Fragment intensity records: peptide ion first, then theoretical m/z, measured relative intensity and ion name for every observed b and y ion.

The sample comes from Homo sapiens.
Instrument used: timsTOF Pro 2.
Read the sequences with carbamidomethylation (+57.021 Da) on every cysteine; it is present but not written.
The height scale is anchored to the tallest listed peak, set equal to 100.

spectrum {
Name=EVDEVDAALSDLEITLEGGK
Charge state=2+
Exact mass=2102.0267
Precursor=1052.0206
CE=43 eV
        MZ       Int.        ion
   229.118         44         b2
   261.156         74         y3
   390.198         68         y4
   473.188         88         b4
   503.282         40         y5
   572.256         49         b5
   604.330         42         y6
   687.283         32         b6
   717.414         66         y7
   758.320         64         b7
   829.357         54         b8
   846.457         55         y8
   942.441         22         b9
   959.541         83         y9
  1029.474         10        b10
  1074.568         78        y10
  1144.500         87        b11
  1161.600         53        y11
  1274.684        100        y12
  1345.721         52        y13
  1416.758         19        y14
  1531.785         27        y15
}

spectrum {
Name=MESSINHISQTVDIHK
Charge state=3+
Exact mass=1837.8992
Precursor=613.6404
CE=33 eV
        MZ       Int.        ion
   261.090         68         b2
   284.172         92         y2
   348.122         37         b3
   397.256         51         y3
   512.283         34         y4
   589.320        100      y10++
   611.351         42         y5
   646.341         23      y11++
   712.399         45         y6
   746.399         80      y13++
   789.915         79      y14++
   799.340          7         b7
   840.457         13         y7
   854.437         47      y15++
   927.489         45         y8
  1040.573         36         y9
  1177.632         26        y10
  1442.658         21        b13
}

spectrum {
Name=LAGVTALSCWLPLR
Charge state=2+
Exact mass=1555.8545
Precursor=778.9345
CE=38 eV
        MZ       Int.        ion
   242.150         99         b3
   341.218         39         b4
   385.256         61         y3
   442.266         64         b5
   498.340         47         y4
   513.303         38         b6
   626.387         35         b7
   684.419         59         y5
   713.419         32         b8
   844.450         46         y6
   873.450         45         b9
   931.482        100         y7
  1044.566         88         y8
  1059.529         21        b10
  1115.603         46         y9
  1172.613          6        b11
  1216.651         36        y10
  1315.719         21        y11
  1372.741         21        y12
}

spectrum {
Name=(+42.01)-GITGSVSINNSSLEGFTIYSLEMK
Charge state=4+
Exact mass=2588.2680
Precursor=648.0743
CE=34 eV
        MZ       Int.        ion
   407.196         55         y3
   520.280        100         y4
   566.291         53       y9++
   607.312         47         y5
   644.325         59         b7
   759.381         87      y13++
  1072.527         35        b11
}

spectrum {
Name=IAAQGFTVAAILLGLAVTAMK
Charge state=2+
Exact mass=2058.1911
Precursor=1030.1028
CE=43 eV
        MZ       Int.        ion
   450.238         74         y4
   588.314         53         b6
   689.362        100         b7
   788.430         46         b8
   790.449         35         y8
   903.533         78         y9
  1271.776         74        y13
  1510.899         36        b16
}